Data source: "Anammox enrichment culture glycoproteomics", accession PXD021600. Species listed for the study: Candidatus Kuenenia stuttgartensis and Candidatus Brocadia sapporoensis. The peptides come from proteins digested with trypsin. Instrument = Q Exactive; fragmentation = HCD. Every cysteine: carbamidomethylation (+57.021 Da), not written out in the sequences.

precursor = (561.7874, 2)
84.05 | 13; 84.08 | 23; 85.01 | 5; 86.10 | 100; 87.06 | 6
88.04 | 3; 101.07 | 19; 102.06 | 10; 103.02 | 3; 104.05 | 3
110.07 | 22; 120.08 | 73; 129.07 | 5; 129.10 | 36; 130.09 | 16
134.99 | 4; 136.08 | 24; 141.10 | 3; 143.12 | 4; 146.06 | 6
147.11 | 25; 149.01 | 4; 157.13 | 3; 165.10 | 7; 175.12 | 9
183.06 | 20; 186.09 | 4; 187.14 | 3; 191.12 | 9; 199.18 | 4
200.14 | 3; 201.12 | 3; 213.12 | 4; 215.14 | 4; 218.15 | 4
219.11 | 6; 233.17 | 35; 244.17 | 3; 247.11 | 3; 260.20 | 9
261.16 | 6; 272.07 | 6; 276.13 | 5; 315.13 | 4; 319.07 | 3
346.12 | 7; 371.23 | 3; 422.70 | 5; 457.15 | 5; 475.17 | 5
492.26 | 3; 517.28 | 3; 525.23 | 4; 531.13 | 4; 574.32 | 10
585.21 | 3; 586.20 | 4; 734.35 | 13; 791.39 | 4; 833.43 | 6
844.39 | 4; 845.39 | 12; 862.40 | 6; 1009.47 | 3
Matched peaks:
ion	m/z
y1 +K	147.11
y2 +L	260.20
y5 +GQE	574.32
y6 +C	734.35
y7 +Q	862.40
b2 +LF	261.16
y1-H2O	129.10
y1-NH3	130.09
y3-H2O	371.23
y7-NH3	845.39
y7-H2O²⁺	422.70
a2	233.17
int. GQ	186.09
int. FQ	276.13
int. GQE	315.13
int. QCG	346.12
int. CGQE	475.17
imm. E-H2O	84.05
imm. K-NH3	84.08
imm. L/I	86.10
imm. Q	101.07
imm. E	102.06
imm. F	120.08
Likeliest peptide: LFQCGQELK
Confidence in the match: firm, 99%
Chemical formula: C49H79N13O15S | Monoisotopic mass: 1121.5539 Da | Explained intensity: 66% | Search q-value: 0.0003 | Precursor neutral mass: 1121.560 Da